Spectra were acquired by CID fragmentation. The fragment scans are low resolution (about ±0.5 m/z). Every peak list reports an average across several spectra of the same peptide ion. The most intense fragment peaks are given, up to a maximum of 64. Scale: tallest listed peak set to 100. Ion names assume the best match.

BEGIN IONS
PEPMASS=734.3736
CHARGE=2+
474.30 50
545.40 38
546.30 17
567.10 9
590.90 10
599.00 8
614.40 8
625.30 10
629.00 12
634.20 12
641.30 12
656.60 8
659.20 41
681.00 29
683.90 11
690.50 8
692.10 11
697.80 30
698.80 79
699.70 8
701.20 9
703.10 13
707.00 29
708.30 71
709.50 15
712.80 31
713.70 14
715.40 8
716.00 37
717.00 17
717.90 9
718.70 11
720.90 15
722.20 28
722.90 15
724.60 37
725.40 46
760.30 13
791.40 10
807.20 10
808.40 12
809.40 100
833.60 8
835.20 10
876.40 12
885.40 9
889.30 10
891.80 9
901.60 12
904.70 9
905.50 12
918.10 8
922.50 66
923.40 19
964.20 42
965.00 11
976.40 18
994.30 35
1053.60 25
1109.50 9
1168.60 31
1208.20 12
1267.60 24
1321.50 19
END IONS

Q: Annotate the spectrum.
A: y4 = 474.30, y5 +A = 545.40, y6 +Y = 708.30, y7 +T = 809.40, y8 +L = 922.50, y9 +M = 1053.60, y10 +D = 1168.60, y11 +V = 1267.60, y12^2+ +E = 698.80, b6 = 659.20, b7 +T = 760.30, b9 +YA = 994.30, b10 +D = 1109.50, b12 +VL = 1321.50, y7-H2O = 791.40, b6-H2O = 641.30, b9-H2O = 976.40, y8-NH3 or b8-H2O = 905.50, p-H2O^2+ = 725.40

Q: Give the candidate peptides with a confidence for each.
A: AEVDMLTYADVLK (confidence 99%)

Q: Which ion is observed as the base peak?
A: The peak at m/z 809.40 comes from y7, that is, the last 7 residues (TYADVLK), charge 1+.

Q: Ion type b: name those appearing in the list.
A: b6, b7, b9, b10 and b12.

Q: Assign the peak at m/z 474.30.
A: The signal at m/z 474.30 is annotated y4: the last 4 residues (DVLK), charge 1+.

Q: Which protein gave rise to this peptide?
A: Probable sulfite reductase [NADPH] flavoprotein component (SPCC584.01c, Q09878), residues 757 to 769.